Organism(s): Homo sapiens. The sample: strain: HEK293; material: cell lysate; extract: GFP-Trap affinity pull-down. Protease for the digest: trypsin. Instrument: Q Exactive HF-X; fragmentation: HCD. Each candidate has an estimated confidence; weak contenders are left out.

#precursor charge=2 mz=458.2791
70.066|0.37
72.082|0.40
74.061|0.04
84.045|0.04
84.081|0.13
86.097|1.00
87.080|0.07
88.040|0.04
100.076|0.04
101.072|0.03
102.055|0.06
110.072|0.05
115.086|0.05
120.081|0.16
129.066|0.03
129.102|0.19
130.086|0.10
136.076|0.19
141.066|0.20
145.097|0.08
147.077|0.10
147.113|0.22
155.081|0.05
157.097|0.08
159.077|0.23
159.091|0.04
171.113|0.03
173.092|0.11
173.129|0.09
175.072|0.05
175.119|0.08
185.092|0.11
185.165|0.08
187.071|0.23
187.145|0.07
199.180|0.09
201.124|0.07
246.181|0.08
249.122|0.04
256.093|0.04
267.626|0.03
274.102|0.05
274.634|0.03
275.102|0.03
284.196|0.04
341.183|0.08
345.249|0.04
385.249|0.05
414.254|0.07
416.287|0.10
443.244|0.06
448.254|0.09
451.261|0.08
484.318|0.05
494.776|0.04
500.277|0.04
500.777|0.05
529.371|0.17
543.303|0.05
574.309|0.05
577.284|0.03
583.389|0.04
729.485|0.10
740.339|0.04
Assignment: ADSLLAVVK 99%
Elemental formula: C41H74N10O13; Calculated monoisotopic mass: 914.5437 Da; Error: -0.0 ppm; Bonds covered: 7 of 8; Observed mass: 914.544 Da; Order not fixed by the main ion series: A1-D2
Peaks accounted for: 147.11 [y(1)], 246.18 [y(2)], 345.25 [y(3)], 416.29 [y(4)], 529.37 [y(5)], 729.49 [y(7)], 187.07 [b(2)], 274.10 [b(3)], 500.28 [b(5)], 129.10 [y(1)-H2O], 130.09 [y(1)-NH3], 256.09 [b(3)-H2O], 159.08 [a(2)], 171.11 [int. AV], 173.13 [int. SL-CO], 201.12 [int. SL], 284.20 [int. LAV], 72.08 [imm V], 84.08 [imm K-NH3], 86.10 [imm L/I], 88.04 [imm D]